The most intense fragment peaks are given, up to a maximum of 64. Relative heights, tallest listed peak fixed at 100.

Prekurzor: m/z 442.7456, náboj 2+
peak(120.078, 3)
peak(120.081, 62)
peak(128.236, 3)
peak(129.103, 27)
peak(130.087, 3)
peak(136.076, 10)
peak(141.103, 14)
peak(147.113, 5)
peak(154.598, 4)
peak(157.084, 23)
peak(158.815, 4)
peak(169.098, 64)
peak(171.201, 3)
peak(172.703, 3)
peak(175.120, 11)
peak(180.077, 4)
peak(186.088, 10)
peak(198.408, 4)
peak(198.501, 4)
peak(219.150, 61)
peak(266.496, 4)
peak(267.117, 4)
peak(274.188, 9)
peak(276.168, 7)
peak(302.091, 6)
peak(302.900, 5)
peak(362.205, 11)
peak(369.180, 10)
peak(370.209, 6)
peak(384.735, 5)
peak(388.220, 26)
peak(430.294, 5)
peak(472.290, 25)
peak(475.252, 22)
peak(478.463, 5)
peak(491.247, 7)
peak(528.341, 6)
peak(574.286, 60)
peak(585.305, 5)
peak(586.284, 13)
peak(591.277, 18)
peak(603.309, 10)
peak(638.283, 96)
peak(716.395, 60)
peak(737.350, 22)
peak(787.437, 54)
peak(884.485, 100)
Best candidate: PAIQSPSGK (99%)
Mods: none
Calculated monoisotopic mass: 883.4763 Da
Error: +0.4 ppm
Matched intensity: 44%
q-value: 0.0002
Precursor neutral mass: 883.477 Da
Annotated peaks: y1 (147.113), y4 (388.220), y5 (475.252), y6 (603.309), y7 (716.395), y8 (787.437), b2 (169.098), y1-H2O (129.103), y1-NH3 (130.087), y4-H2O (370.209), y6-H2O (585.305), y6-NH3 (586.284), a2 (141.103), prec (884.485)

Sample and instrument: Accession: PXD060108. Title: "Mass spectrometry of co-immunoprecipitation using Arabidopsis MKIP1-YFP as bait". Sample organism: Arabidopsis thaliana. Sample details: strain: Col-0; extract: anti-YFP co-immunoprecipitate. Proteins were subjected to digestion with trypsin. The instrument used was Q Exactive. The software merged each recognised isotope cluster into one peak at charge 1.